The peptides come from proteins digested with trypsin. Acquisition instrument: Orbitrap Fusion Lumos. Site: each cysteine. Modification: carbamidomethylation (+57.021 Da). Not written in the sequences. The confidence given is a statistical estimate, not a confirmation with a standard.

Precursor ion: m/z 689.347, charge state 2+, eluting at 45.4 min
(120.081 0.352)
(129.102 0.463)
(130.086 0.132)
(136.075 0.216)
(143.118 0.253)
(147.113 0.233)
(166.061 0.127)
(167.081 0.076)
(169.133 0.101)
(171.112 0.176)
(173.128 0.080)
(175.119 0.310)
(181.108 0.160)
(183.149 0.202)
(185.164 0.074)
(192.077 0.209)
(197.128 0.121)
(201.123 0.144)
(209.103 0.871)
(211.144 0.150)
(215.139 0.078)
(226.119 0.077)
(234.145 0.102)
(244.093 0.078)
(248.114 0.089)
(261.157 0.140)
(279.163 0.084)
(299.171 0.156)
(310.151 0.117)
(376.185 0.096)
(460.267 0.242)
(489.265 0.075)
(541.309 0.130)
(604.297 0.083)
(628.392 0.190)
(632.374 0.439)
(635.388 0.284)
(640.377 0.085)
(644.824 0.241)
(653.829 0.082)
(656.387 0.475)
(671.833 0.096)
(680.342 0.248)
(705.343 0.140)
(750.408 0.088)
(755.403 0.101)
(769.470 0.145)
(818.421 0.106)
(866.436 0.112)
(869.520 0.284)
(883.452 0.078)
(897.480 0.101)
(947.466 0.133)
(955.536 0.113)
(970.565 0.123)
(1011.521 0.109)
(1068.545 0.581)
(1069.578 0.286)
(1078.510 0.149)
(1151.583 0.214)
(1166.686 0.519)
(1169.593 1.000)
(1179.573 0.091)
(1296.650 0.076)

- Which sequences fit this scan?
  - AHTGNFDFLSLR, probability 0.99

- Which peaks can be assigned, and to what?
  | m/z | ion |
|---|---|
| 120.08 | imm F |
| 175.12 | y1 |
| 181.11 | a2 |
| 209.10 | b2 |
| 310.15 | b3 |
| 376.19 | internal-DFL |
| 635.39 | y5 |
| 644.82 | y11-H2O²⁺ |
| 653.83 | y11²⁺ |
| 680.34 | precursor-H2O²⁺ |
| 750.41 | y6 |
| 897.48 | y7 |
| 1011.52 | y8 |
| 1068.55 | y9 |
| 1151.58 | y10-H2O |
| 1169.59 | y10 |

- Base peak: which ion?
  m/z 1169.593 corresponds to y10, i.e. the last 10 residues (TGNFDFLSLR), charge 1+.

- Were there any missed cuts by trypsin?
  None were missed.

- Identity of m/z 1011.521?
  Peak m/z 1011.521 -> y8: the last 8 residues (NFDFLSLR), charge 1+.